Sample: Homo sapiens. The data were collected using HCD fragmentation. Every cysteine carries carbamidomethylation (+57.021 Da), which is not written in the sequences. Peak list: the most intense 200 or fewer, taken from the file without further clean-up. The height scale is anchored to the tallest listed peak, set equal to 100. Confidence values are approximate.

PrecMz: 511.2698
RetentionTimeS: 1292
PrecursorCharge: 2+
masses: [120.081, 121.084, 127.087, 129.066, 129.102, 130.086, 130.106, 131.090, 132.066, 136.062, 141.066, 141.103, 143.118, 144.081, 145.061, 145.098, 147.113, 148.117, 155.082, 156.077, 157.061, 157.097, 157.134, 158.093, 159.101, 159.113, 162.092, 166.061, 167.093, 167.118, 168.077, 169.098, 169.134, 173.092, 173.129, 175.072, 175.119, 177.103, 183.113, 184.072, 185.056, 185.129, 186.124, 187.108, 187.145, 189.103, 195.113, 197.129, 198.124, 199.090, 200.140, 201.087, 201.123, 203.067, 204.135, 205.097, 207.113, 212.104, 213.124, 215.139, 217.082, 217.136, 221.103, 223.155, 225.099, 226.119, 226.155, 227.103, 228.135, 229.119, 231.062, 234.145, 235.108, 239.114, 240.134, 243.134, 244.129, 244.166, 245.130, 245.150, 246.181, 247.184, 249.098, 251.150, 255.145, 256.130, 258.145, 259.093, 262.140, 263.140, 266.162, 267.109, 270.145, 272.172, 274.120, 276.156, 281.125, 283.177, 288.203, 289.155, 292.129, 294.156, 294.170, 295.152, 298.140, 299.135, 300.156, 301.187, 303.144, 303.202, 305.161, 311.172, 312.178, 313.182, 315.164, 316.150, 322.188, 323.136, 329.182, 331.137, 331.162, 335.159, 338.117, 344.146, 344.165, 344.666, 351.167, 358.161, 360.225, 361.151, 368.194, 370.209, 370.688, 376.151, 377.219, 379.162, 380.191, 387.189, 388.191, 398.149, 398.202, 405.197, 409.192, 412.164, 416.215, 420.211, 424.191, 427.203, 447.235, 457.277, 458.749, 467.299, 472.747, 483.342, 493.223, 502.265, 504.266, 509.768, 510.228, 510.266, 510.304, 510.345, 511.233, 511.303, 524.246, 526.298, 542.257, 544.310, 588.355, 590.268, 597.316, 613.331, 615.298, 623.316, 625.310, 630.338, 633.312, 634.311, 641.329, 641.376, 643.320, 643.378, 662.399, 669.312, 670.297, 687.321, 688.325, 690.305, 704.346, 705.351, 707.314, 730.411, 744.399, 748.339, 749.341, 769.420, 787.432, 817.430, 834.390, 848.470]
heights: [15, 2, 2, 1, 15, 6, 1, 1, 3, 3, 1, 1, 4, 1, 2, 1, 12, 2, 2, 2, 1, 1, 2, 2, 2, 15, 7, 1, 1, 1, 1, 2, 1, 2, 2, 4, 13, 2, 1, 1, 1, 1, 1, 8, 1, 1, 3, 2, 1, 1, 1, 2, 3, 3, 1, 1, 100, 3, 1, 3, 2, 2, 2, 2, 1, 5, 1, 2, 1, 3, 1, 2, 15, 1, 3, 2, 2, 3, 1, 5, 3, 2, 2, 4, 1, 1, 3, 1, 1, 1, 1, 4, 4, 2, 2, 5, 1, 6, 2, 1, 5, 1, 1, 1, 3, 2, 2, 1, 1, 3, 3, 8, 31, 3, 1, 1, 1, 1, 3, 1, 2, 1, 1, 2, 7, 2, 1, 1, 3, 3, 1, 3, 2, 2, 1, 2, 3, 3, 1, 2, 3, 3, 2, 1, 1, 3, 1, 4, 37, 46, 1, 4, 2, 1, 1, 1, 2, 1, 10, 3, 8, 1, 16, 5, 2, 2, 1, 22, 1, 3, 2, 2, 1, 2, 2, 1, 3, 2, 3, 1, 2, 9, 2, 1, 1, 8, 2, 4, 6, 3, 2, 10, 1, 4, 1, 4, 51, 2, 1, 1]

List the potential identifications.
- SFGSVSPGGVK (confidence 0.99)

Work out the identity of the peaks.
Imm-F (120.081), Imm-F+i (121.084), internal PG-CO (127.087), y1-H2O (129.102), y1-NH3 (130.086), y1-H2O+i (130.106), y1-NH3+i (131.090), internal GS (145.061), y1 (147.113), y1+i (148.117), internal PG (155.082), internal GV (157.097), internal SV-CO (159.113), internal SV-H2O (169.098), internal FG-CO (177.103), internal SV (187.108), internal FG (205.097), a2 (207.113), internal PGG (212.104), internal GSV-H2O (226.119), b2 (235.108), internal GSV (244.129), y2 (246.181), b3-H2O (274.120), b3 (292.129), internal SPGG (299.135), y3 (303.202), internal PGGV (311.172), internal GSVS (331.162), a4 (351.167), y4 (360.225), b4-H2O (361.151), b4 (379.162), y5 (457.277), y10-H2O^2 (458.749), p-H2O^2 (502.265), y6-H2O (526.298), y6 (544.310), y7 (643.378), y8 (730.411), y9-H2O (769.420), y9 (787.432)

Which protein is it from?
Band 4.1-like protein 3 (EPB41L3, Q9Y2J2), residues 957 to 967.

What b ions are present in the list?
b2, b3 and b4.